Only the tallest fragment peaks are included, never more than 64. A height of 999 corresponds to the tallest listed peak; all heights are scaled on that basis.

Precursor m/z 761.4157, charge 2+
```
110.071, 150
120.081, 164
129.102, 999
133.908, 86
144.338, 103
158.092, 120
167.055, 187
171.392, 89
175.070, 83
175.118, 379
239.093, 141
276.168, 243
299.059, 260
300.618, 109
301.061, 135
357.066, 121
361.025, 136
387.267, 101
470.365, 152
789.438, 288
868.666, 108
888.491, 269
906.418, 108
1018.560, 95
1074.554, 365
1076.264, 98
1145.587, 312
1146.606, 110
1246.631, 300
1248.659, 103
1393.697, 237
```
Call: KFTAGEVTATEIVR
Assignment confidence: strong, 90%
Elemental formula: C67H112N18O22 | Precursor mass error: -2.0 ppm | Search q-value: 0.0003 | Protein match: Glutamyl-tRNA(Gln) amidotransferase subunit A (gatA, A0A0K2GG32) | Position in protein: 14-27 | Order taken from the database: K1-F2, T3-V7, T8-E11, I12-V13
Assignments: 175.118 is y1, 789.438 is y7, 276.168 is b2, 120.081 is immonium F, 158.092 is y1-NH3, 387.267 is y3

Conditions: The sample derives from Nitrospira moscoviensis. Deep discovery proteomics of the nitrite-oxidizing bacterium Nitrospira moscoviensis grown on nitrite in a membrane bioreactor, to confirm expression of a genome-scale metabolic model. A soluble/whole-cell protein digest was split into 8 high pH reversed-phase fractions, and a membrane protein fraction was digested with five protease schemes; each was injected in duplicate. Conditions of this sample: run type: fraction series; strain: M-1; genome: NZ_CP011801.1; material: cells; medium: NOB mineral salts medium with nitrite; setting: membrane bioreactor, steady state; extract: soluble protein fraction, high pH reversed-phase fractionated; fraction: high pH fraction 4. Peptides were produced with trypsin as the protease. Instrument | Q Exactive.